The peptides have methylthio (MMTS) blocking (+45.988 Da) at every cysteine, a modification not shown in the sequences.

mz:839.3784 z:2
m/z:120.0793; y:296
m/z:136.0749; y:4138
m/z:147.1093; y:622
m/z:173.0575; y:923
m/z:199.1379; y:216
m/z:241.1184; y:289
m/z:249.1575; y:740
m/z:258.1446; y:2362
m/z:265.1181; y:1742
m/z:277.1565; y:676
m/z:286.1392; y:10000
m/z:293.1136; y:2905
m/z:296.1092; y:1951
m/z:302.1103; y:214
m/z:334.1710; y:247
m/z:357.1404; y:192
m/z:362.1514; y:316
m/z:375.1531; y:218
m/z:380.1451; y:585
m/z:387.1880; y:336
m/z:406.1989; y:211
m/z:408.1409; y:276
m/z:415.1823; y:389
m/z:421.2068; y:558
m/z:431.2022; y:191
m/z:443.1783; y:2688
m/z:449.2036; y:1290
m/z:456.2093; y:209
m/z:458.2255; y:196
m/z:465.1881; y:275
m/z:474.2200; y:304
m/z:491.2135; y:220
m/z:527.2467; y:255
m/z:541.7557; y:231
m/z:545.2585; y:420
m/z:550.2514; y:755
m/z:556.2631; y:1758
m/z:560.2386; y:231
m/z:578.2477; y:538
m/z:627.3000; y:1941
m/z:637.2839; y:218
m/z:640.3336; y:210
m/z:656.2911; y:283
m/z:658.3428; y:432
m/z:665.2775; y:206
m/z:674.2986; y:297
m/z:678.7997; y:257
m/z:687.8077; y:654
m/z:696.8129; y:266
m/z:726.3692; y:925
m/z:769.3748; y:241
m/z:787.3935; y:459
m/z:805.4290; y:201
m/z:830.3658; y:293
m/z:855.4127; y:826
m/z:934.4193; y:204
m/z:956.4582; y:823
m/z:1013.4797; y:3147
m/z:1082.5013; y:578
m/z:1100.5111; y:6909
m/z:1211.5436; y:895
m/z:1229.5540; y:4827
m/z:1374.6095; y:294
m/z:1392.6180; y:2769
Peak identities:
286.1392: b3
1100.5111: y10
1229.5540: y11
136.0749: imm. Y
1013.4797: y9
293.1136: int. YE
1392.6180: y12
443.1783: y3
258.1446: a3
296.1092: y2
627.3000: y5
556.2631: y4
265.1181: int. YE-28
449.2036: b4
726.3692: y6
173.0575: b2
1211.5436: y11-18
855.4127: y7
956.4582: y8
550.2514: a5
249.1575: int. LY-28
277.1565: int. LY
687.8077: y12-18^2
380.1451: int. YES
1082.5013: y10-18
421.2068: a4
578.2477: b5
387.1880: int. GTEV
120.0793: imm. F
1374.6095: y12-18
830.3658: precursor-18^2
696.8129: y12^2
541.7557: y10-18^2
560.2386: b5-18
375.1531: int. ESGT
637.2839: a6
406.1989: int. LYE
665.2775: b6
Proposed peptide: DGLYESGTEVALFCK - 99%
Modified residues: only the fixed ones
Chemical formula: C73H112N16O25S2
Error: -0.2 ppm
Bonds covered: 12 of 14
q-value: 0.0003
Order not shown by the fragments: D1-G2, C14-K15

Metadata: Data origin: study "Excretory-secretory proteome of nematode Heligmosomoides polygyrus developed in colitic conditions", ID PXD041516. The sample analysed here came from Heligmosomoides polygyrus bakeri. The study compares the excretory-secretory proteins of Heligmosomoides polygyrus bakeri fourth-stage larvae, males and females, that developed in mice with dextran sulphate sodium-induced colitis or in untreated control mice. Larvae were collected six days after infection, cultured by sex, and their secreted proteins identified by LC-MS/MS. Conditions of this sample: material: excretory-secretory products; time: L4 stage (6 days post infection). Proteins were cut into peptides with trypsin. MS instrument: LTQ Orbitrap Elite.